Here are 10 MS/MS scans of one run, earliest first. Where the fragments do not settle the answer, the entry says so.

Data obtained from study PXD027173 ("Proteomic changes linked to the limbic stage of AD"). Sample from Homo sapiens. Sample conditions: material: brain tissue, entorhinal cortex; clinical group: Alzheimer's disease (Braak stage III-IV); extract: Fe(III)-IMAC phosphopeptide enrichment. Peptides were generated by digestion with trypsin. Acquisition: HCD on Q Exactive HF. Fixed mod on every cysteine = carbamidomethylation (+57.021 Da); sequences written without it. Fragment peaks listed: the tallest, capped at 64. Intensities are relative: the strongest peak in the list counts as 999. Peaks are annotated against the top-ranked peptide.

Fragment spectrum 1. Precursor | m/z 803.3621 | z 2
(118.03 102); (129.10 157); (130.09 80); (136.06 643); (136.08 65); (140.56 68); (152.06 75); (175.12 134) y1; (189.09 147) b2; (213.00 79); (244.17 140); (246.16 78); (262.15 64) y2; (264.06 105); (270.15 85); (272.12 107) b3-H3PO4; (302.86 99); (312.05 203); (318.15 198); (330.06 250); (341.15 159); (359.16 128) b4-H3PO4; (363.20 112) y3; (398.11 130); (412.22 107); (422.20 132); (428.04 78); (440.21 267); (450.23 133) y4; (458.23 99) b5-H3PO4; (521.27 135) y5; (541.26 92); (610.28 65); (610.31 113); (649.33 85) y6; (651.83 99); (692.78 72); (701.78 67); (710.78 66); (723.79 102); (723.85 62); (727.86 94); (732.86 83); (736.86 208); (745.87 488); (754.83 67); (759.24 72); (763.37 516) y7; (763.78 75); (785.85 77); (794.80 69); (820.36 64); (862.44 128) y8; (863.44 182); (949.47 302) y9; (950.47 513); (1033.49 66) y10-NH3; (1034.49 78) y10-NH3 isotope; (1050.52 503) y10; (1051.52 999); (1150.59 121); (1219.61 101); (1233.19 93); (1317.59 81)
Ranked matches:
1) TST[+79.9663]SVTSVNQASTSR (confidence 0.60)
2) TSTS[+79.9663]VTSVNQASTSR (confidence 0.35)

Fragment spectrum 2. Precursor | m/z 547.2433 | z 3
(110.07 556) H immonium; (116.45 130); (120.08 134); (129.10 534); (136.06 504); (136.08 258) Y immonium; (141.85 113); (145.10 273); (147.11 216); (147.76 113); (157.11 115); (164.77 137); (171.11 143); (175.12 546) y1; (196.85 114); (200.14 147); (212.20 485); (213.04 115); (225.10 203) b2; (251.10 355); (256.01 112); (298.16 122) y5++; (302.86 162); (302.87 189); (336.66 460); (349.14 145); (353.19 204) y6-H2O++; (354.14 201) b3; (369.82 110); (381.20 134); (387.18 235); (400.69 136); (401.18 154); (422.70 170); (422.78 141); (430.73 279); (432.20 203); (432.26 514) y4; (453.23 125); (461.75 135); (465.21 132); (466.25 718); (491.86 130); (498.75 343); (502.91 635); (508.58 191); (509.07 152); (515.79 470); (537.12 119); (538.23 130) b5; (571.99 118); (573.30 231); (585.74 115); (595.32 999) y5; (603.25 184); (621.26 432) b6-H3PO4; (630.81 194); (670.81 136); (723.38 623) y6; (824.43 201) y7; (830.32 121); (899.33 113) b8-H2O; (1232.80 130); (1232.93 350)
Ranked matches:
1) HSEPST[+79.9663]PTQYSAVR (confidence 0.95)
2) HSEPS[+79.9663]TPTQYSAVR (confidence 0.05)
Explained intensity: 32%

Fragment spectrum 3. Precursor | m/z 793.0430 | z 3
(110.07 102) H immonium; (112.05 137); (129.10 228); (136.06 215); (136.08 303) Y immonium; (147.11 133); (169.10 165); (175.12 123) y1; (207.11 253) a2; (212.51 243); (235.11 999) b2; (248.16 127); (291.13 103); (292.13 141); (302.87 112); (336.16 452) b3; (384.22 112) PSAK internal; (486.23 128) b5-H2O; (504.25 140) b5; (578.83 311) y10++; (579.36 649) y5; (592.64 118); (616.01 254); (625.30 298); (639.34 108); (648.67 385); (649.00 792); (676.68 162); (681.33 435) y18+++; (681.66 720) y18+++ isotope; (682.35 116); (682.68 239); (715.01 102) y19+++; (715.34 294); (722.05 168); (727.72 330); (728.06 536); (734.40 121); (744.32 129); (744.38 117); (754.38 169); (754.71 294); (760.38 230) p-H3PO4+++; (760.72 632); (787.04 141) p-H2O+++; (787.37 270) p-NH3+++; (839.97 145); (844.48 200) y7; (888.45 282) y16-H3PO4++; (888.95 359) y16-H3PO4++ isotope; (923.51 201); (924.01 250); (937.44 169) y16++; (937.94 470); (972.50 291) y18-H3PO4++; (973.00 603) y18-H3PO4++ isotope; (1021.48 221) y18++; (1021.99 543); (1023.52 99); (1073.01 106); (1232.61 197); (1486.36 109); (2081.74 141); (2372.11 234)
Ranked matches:
1) YATPAPSAKS[+79.9663]S[+79.9663]PSKHQPPPIR (confidence 0.60)
2) YATPAPS[+79.9663]AKSS[+79.9663]PSKHQPPPIR (confidence 0.15)
3) YATPAPS[+79.9663]AKS[+79.9663]SPSKHQPPPIR (confidence 0.10)
4) anything else (confidence 0.15)

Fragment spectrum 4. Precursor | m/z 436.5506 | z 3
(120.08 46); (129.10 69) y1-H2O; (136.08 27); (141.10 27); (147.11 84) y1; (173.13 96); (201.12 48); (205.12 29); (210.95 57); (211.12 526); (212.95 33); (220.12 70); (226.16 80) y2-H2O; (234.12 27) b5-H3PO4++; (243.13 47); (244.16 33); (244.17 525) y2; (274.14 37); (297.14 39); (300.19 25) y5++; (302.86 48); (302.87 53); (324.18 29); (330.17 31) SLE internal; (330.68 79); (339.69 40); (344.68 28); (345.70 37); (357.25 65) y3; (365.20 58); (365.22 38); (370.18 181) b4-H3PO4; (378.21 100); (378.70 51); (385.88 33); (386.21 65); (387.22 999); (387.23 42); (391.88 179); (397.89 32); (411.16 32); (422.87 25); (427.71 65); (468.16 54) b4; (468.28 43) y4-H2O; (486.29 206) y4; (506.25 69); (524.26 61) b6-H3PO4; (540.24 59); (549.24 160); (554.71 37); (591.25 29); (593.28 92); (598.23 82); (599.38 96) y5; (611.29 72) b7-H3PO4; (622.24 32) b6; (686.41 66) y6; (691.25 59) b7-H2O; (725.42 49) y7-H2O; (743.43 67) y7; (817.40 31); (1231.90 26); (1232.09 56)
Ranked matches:
1) RGSS[+79.9663]PGSLEIPK (confidence 0.70)
2) RGS[+79.9663]SPGSLEIPK (confidence 0.25)

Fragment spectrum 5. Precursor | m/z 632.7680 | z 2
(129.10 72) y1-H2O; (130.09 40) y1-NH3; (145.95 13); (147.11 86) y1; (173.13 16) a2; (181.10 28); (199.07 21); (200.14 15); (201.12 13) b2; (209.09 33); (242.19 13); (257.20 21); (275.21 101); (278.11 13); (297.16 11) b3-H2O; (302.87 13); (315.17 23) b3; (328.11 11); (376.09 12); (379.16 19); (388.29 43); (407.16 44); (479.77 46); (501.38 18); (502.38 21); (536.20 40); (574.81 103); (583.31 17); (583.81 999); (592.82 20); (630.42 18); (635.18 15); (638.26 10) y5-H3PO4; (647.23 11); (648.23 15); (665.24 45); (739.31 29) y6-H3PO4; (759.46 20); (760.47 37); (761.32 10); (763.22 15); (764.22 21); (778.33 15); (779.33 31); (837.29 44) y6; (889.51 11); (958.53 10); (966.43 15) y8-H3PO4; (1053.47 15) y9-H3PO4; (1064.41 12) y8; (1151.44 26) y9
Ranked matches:
1) ISNITCDS[+79.9663]FK (confidence 0.70)
2) ISNIT[+79.9663]CDSFK (confidence 0.20)

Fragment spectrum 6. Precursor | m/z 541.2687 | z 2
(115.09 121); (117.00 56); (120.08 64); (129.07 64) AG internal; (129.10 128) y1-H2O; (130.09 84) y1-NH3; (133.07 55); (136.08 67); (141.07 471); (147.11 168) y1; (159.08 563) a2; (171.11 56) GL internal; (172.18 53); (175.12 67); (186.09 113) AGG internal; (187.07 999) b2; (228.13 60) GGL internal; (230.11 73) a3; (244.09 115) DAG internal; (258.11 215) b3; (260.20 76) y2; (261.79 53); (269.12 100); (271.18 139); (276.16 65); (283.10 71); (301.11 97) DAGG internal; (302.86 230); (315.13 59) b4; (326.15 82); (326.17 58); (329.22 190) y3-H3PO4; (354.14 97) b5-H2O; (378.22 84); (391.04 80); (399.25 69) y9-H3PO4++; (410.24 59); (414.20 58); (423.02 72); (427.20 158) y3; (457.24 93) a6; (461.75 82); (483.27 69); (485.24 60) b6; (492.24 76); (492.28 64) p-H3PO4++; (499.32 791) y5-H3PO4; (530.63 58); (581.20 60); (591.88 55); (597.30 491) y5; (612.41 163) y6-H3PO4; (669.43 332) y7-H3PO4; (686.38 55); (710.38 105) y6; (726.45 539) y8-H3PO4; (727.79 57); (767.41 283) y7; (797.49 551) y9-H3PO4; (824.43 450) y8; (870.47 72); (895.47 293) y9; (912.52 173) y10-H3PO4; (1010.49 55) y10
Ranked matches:
1) ADAGGLGIS[+79.9663]IK (confidence 0.99)
Explained intensity: 74%

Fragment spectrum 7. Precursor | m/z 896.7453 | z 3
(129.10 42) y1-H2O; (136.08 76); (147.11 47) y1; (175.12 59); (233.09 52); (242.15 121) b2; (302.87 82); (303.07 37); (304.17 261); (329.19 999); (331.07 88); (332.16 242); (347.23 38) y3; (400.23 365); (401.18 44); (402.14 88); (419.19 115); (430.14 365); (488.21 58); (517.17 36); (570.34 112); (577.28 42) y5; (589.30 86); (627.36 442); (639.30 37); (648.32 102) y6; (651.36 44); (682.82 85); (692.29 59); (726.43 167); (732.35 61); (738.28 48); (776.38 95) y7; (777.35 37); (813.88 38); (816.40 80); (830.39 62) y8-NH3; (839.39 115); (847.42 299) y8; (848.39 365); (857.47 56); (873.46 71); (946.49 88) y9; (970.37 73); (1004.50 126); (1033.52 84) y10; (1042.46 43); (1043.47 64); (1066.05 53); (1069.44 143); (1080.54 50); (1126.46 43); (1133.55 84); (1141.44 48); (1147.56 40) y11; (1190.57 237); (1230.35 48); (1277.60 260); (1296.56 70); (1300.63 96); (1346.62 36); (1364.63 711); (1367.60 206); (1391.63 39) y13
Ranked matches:
1) IQTS[+79.9663]LTSASLGSADENSVAQADDSLK (confidence 0.30)
2) IQT[+79.9663]SLTSASLGSADENSVAQADDSLK (confidence 0.20)
3) IQTSLTS[+79.9663]ASLGSADENSVAQADDSLK (confidence 0.10)
4) IQTSLT[+79.9663]SASLGSADENSVAQADDSLK (confidence 0.10)
5) anything else (confidence 0.30)

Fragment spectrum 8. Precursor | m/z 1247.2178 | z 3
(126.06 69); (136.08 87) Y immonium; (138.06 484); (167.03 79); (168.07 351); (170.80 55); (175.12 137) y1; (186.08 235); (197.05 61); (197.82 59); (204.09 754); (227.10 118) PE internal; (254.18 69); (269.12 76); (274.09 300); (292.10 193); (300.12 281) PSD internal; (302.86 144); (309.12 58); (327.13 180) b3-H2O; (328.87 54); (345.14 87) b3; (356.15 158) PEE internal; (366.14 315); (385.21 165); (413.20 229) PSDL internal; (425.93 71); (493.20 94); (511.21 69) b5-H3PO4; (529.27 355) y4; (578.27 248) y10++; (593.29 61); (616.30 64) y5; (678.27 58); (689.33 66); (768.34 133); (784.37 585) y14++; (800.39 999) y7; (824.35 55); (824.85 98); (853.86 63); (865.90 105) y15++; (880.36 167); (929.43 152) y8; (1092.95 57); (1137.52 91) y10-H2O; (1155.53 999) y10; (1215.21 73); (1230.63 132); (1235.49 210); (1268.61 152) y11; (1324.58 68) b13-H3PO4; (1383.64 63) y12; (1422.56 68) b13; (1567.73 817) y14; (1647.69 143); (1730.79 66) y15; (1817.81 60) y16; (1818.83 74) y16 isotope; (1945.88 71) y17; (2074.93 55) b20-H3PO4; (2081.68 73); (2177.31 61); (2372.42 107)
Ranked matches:
1) ESQPS[+79.9663]PPAQEAGYSTLAQSYPSDLPEEPSSPQER (confidence 0.85)
2) anything else (confidence 0.15)
Explained intensity: 55%

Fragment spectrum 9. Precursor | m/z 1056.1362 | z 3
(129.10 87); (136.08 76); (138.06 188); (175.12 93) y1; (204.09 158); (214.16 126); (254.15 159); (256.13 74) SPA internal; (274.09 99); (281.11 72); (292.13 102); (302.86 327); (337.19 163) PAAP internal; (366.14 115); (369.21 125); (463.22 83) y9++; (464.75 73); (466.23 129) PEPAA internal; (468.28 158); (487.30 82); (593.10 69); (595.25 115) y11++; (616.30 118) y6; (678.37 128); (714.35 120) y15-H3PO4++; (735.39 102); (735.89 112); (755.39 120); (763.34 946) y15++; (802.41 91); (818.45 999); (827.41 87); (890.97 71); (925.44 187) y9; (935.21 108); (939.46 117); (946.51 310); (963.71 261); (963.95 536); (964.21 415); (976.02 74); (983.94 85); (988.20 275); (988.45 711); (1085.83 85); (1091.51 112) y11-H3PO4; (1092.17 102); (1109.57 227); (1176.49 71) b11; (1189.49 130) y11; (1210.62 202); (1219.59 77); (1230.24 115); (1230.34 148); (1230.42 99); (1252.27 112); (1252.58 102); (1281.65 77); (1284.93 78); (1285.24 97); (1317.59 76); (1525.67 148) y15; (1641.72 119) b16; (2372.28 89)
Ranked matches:
1) AWASSWESEAAPEPAAPPAAPS[+79.9663]PPDSPAEGR (confidence 0.60)
2) anything else (confidence 0.40)

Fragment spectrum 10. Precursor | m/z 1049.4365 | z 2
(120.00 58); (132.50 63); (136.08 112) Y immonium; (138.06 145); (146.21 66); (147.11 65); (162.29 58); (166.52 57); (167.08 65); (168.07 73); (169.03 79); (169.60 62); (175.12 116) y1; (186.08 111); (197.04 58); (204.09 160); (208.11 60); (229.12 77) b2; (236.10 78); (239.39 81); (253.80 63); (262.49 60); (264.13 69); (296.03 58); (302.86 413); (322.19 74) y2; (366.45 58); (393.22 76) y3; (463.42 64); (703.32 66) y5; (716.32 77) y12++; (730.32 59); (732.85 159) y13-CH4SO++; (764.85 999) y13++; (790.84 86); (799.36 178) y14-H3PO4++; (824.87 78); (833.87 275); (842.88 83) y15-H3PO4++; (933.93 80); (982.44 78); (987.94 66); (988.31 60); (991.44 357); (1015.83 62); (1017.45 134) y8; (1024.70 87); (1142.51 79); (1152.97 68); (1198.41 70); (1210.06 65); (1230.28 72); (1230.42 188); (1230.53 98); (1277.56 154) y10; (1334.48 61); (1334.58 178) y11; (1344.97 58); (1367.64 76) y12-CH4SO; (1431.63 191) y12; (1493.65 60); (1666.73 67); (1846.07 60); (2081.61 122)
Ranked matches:
1) DLSSS[+79.9663]PPGPYGQEM[+15.9949]YAFR (confidence 0.95)
Explained intensity: 38%